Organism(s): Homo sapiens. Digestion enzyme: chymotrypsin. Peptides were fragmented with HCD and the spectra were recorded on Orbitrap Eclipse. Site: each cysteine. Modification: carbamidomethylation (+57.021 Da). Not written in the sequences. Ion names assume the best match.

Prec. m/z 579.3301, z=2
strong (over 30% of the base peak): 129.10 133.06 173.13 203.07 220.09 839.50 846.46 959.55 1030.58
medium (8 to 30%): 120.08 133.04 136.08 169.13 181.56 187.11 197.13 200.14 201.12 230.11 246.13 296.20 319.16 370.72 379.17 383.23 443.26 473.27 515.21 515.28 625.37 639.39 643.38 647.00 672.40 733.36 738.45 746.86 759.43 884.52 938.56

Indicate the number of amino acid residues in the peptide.
Its length is 11 residues.

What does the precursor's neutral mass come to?
M = (m/z − 1.00728) × 2 = 1156.646 Da.

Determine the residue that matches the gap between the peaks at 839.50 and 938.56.
The match is valine (V): gap 99.06, residue mass 99.07.

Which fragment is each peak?
133.06 [y1+] | 173.13 [a2+] | 201.12 [b2+] | 203.07 [y2-NH3+] | 220.09 [y2+] | 296.20 [internal-PVV] | 319.16 [y3+] | 370.72 [b7++] | 383.23 [internal-SPVV] | 443.26 [b4+] | 515.28 [y5+] | 625.37 [b6-H2O+] | 643.38 [b6+] | 839.50 [b8+] | 938.56 [b9+]

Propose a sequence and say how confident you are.
TVKNLSPVVSN - 99%

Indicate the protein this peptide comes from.
Paraspeckle component 1 (PSPC1, Q8WXF1), residues 159 to 169.

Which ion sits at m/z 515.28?
The peak at m/z 515.28 belongs to y5+, i.e. the last 5 residues (PVVSN), charge 1+.

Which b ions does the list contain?
b2, b4, b6, b7, b8 and b9.

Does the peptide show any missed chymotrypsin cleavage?
The peptide has 1, after L5.